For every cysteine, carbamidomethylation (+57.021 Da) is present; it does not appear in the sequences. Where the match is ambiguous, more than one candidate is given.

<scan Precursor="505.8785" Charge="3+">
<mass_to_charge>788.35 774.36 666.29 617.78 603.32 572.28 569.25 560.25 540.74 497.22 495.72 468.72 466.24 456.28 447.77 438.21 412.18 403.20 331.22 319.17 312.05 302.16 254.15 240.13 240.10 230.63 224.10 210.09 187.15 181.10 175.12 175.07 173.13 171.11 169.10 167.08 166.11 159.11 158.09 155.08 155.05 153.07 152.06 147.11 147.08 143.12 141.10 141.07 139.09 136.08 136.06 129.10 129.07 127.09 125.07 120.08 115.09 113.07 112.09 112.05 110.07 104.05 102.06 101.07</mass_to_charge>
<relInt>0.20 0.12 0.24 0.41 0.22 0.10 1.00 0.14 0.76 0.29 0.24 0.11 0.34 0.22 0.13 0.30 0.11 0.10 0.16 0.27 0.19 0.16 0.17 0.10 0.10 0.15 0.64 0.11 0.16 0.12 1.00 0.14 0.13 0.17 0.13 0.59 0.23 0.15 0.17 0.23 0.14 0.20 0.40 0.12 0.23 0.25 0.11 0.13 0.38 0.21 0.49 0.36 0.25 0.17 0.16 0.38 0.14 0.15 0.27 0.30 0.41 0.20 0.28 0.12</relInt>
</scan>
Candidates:
1. SST(+79.97)GLDTGNHFGSR (prob. 65%)
2. SS(+79.97)TGLDTGNHFGSR (prob. 20%)
3. S(+79.97)STGLDTGNHFGSR (prob. 15%)
Peak identities, taking the likeliest candidate:
- 175.12: y1
- 319.17: y3
- 466.24: y4
- 302.16: y5++
- 774.36: y7
- 438.21: y8++
- 495.72: y9++
- 175.07: b2
- 158.09: y1-NH3
- 147.08: a2
- 110.07: immonium H
- 112.09: immonium R-NH3
- 120.08: immonium F

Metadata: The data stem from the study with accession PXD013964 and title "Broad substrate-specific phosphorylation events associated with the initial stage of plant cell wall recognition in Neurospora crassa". The origin of the sample is Neurospora crassa. Conditions of this sample: strain: FGSC 2489; genotype: wild type; medium: Vogel's salts, pre-grown on 2% sucrose; treatment: D-xylose; dose: 2 mM; time: 2 minute; extract: IMAC phosphopeptide enrichment. Enzyme used for proteolysis: trypsin. Instrument of acquisition: Q Exactive.